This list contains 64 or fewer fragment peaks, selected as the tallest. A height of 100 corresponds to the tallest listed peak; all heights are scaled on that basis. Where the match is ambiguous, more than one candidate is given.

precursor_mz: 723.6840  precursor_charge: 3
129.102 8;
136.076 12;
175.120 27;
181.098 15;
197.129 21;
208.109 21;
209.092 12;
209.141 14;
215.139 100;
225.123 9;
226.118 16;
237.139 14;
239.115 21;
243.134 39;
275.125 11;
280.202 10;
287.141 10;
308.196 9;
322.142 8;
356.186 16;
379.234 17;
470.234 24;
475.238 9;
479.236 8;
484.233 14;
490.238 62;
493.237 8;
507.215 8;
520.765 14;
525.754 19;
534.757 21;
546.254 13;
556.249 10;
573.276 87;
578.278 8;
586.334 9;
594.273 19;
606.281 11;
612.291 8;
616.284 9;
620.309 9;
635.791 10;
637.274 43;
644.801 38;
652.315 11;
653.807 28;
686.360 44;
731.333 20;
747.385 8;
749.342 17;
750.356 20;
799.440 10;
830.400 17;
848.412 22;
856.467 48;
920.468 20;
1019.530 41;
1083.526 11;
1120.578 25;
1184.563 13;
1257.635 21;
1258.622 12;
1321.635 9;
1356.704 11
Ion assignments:
175.120  y1
490.238  y5
637.274  y6
750.356  y7
920.468  y9
1083.526  y10
1184.563  y11
1321.635  y12
243.134  b2
612.291  b5
749.342  b6
848.412  b7
493.237  b8^2
653.807  b11^2
208.109  y4-18^2
573.276  y6-64
686.360  y7-64
799.440  y8-64
856.467  y9-64
1019.530  y10-64
1120.578  y11-64
1257.635  y12-64
652.315  y12-18^2
1356.704  y13-64
225.123  b2-18
594.273  b5-18
731.333  b6-18
830.400  b7-18
484.233  b8-18^2
534.757  b9-18^2
616.284  b10-18^2
644.801  b11-18^2
215.139  a2
239.115  int TH
275.125  int HH
322.142  int TYG
507.215  int MTHH
136.076  imm Y
Assignment: ELMTHHVHTYGLIM[+15.9949]GGSNR
How sure: almost certain, 99%
Modified residues: oxidation on M14 | Molecular formula: C92H145N29O28S2 | Monoisotopic mass: 2168.0255 Da | Precursor mass error: +2.1 ppm | Intensity explained: 75% | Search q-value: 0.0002 | Protein match: ATP-dependent RNA helicase DDX18 (DDX18, Q9NVP1) | Location: 273-291 | Observed mass: 2168.030 Da | Residues the ladder does not order: E1-L2, M3-H5, G15-N18

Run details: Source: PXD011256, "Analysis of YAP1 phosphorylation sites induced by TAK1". Sample species: Homo sapiens. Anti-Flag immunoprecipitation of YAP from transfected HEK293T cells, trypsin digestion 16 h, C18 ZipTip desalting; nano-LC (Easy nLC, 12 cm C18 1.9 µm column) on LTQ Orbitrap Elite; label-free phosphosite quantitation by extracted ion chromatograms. The sample: strain: HEK293T; material: cells; genotype: Flag-YAP with HA-TAK1 overexpression; extract: anti-Flag immunoprecipitate (YAP). Protease: trypsin. Mass spectrometer: LTQ Orbitrap Elite. Fragmentation method: HCD.